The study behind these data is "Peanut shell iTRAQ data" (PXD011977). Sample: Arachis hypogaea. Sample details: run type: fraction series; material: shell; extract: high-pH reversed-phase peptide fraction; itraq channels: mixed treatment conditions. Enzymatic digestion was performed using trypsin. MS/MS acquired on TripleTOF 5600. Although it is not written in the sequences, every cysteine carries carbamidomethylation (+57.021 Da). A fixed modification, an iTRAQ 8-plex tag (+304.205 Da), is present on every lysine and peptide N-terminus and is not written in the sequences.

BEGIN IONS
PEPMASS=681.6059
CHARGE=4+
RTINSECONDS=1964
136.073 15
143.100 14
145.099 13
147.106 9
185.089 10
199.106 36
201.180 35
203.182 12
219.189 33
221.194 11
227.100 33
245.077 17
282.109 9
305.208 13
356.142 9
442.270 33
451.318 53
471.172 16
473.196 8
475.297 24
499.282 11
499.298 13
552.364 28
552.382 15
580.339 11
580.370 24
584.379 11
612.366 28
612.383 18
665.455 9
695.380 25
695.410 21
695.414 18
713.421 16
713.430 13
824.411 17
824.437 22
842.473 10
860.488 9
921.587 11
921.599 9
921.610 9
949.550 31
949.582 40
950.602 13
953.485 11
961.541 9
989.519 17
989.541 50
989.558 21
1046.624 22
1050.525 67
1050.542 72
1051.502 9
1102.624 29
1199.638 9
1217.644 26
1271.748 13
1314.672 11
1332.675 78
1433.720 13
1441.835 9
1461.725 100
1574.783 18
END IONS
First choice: HGITFELDDELVPEEDEK
Assignment confidence: 0.99
Mods: only the fixed ones; Chemical formula: C106[13C]14H187N27[15N]2O42; Matched intensity: 50%; Bond coverage: 17 of 17; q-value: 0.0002; Measured neutral mass: 2722.394 Da; Order taken from the database: none
Ions assigned: 1461.725: b10; 1332.675: b9; 1050.525: y6; 451.318: y1; 989.541: b6; 442.270: b1; 1102.624: b7; 1217.644: b8; 695.380: y3; 580.370: y2; 824.437: y4; 612.383: b3; 1574.783: b11; 695.414: b4-H2O; 245.077: DE internal; 471.172: PEED internal; 713.421: b4; 499.298: b2; 1433.720: a10; 584.379: a3; 953.485: y5; 1314.672: b9-H2O; 842.473: b5-H2O; 1199.638: b8-H2O; 860.488: b5; 961.541: a6
Further peaks fit a co-eluting peptide: RLEVFPPQSTLDPSIYGDQTSTITK, 5+, precursor 681.18. Ions: 552.364: y2; 665.455: y3; 949.582: b5; 1046.624: b6; 1271.748: b8